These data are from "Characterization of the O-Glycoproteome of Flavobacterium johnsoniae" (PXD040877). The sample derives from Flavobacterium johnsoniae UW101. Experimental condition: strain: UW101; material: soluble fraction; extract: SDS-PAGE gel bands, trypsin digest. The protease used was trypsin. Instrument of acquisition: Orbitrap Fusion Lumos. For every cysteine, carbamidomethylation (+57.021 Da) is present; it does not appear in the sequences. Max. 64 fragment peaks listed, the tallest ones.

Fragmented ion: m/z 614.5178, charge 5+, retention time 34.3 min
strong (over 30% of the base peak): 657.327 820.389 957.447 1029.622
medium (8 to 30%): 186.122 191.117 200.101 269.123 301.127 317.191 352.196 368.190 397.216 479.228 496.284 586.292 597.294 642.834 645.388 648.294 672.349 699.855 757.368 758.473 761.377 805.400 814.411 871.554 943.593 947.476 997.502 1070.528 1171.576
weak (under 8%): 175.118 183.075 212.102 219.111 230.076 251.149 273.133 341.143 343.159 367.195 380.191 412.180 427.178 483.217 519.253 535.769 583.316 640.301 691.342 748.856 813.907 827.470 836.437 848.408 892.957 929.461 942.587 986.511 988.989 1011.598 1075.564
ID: AFGKDEISVKPNGVLDNLTLHYPNEAAR
Conf.: 0.99
Also possible: none
Precursor error: -6.5 ppm
Bonds covered: 19 of 27
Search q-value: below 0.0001
Species: Flavobacterium johnsoniae
Measured neutral mass: 3067.553 Da
Residues the ladder does not order: A1-F2, G3-D5, P11-G13, P23-E25
Peak labels: 657.327 [y6+], 820.389 [y7+], 957.447 [y8+], 191.117 [a2+], 586.292 [y10++], 479.228 [y8++], 761.377 [b7+], 757.368 [y13++], 947.476 [b9+], 352.196 [int(TLH)], 648.294 [b6+], 1070.528 [y9+], 186.122 [int(GK)], 699.855 [y12++], 317.191 [y3+], 269.123 [int(PNG)], 1171.576 [y10+], 368.190 [int(PNGV)], 397.216 [int(KPNG)], 997.502 [y18++], 642.834 [y11++], 301.127 [int(HY)], 672.349 [b13++], 805.400 [y14-NH3++], 814.411 [y14++ M+1], 988.989 [y18-NH3++], 212.102 [int(PN)], 273.133 [int(HY-CO)], 813.907 [y14++], 412.180 [int(PNEA)], 748.856 [y13-NH3++], 483.217 [int(PNEAA)], 230.076 [int(DN)], 691.342 [y12-NH3++], 343.159 [int(LDN)], 175.118 [y1+], 519.253 [b5+], 341.143 [int(PNE)], 219.111 [b2+], 535.769 [y9++], 640.301 [y6-NH3+], 929.461 [b9-H2O+], 848.408 [b8+], 251.149 [int(LH)], 1075.564 [b10+], 892.957 [b17++]
Probably mixed in: AQSALLNASILK [z=2] - 200.101 [b2+], 645.388 [y6+], 758.473 [y7+], 871.554 [y8+], 942.587 [y9+], 1029.622 [y10+]